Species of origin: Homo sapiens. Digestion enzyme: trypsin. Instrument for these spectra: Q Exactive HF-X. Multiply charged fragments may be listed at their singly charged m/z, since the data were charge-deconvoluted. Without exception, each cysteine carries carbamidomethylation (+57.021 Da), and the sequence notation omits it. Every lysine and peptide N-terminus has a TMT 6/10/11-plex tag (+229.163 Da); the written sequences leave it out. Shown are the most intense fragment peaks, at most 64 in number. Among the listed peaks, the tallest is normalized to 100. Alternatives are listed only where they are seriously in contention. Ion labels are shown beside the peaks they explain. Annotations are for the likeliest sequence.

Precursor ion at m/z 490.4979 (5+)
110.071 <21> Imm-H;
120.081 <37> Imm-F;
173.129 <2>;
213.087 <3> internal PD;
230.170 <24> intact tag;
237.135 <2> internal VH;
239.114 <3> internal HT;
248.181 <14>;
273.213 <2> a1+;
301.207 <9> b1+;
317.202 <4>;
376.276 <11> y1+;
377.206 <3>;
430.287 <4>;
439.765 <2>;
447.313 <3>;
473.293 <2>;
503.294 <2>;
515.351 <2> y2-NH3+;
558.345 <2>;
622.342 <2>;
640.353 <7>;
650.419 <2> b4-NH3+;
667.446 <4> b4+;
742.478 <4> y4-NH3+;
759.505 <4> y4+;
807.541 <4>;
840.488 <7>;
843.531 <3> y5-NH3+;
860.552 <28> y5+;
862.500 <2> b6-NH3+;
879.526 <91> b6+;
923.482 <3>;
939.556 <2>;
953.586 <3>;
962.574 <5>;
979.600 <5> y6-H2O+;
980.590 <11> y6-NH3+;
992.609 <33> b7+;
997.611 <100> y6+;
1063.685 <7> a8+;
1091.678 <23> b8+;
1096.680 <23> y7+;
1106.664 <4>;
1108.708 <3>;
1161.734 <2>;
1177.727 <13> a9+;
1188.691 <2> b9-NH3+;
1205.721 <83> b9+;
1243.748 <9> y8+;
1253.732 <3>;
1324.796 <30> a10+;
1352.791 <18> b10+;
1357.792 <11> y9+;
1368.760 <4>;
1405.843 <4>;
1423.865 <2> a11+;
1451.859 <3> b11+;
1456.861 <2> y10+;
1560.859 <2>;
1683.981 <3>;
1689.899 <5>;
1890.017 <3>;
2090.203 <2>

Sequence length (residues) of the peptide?
Its length is 17 residues.

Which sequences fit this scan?
APIRPDIVNFVHTNLRK [confident, 99%]

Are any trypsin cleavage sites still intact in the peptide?
1, on the C-terminal side of R16.

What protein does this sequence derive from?
Large ribosomal subunit protein uL4 (RPL4, P36578), residues 30 to 46.

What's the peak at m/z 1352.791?
m/z 1352.791 represents b10+, namely the first 10 residues (APIRPDIVNF), charge 1+.

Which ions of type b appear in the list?
b1, b4, b6, b7, b8, b9, b10 and b11.